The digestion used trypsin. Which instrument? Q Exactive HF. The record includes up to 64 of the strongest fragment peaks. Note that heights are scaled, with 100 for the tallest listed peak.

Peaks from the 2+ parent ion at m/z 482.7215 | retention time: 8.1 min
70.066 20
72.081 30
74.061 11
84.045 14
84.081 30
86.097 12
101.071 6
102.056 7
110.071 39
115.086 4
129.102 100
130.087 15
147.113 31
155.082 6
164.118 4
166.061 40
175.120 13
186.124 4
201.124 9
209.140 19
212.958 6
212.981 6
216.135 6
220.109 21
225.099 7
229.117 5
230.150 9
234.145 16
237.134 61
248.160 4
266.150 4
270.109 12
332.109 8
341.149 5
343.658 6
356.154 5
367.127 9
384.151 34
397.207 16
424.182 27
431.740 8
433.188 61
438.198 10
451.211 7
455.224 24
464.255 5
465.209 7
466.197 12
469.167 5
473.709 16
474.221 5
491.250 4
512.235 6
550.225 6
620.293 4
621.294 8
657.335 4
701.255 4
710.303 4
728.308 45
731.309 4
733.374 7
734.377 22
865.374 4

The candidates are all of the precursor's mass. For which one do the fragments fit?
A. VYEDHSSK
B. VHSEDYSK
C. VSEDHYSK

Final answer: B, VHSEDYSK. Matched b and y ions per candidate: 5 for A, 8 for B and 6 for C.

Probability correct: 99%
Annotated peaks: 129.102 y1-H2O | 433.188 y7++ | 237.134 b2 | 728.308 y6 | 110.071 imm. H | 147.113 y1 | 84.081 imm. K-NH3 | 72.081 imm. V | 424.182 y7-H2O++ | 209.140 a2 | 234.145 y2 | 397.207 y3 | 130.087 y1-NH3 | 84.045 imm. E-H2O | 332.109 int(SED) | 102.056 imm. E | 225.099 int(HS) | 512.235 y4 | 216.135 y2-H2O | 550.225 b5-H2O | 469.167 int(HSED) | 865.374 y7 | 710.303 y6-H2O